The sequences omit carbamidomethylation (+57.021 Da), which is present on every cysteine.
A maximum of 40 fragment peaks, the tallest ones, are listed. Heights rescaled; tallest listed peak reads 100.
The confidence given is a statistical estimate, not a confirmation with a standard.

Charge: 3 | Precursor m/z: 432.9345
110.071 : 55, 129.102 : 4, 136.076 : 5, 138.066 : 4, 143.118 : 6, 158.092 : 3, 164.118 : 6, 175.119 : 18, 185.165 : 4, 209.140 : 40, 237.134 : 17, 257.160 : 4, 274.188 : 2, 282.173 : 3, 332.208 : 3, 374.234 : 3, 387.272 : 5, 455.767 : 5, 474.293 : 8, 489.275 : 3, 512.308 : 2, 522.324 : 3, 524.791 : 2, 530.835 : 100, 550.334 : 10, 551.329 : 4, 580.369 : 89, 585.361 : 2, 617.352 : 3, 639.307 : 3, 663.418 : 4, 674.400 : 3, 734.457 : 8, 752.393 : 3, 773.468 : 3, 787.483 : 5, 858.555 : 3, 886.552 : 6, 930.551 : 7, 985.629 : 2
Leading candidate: HVLGRALYLVR
Match probability: 0.99
Elemental formula: C60H101N19O13 | Theoretical neutral mass: 1295.7826 Da | Intensity explained: 86% | Backbone bonds with an ion: 9 of 10 | Measured neutral mass: 1295.782 Da
Fragment ions: 175.119 is y1, 274.188 is y2, 387.272 is y3, 550.334 is y4, 663.418 is y5, 734.457 is y6, 474.293 is y8^2, 530.835 is y9^2, 580.369 is y10^2, 237.134 is b2, 282.173 is b5^2, 374.234 is b7^2, 455.767 is b8^2, 512.308 is b9^2, 158.092 is y1-NH3, 257.160 is y2-NH3, 930.551 is y8-NH3, 522.324 is y9-NH3^2, 617.352 is b6-NH3, 209.140 is a2, 110.071 is immonium H, 136.076 is immonium Y

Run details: Sample details: run type: standard. Which fragmentation method? HCD. Material: synthetic peptides.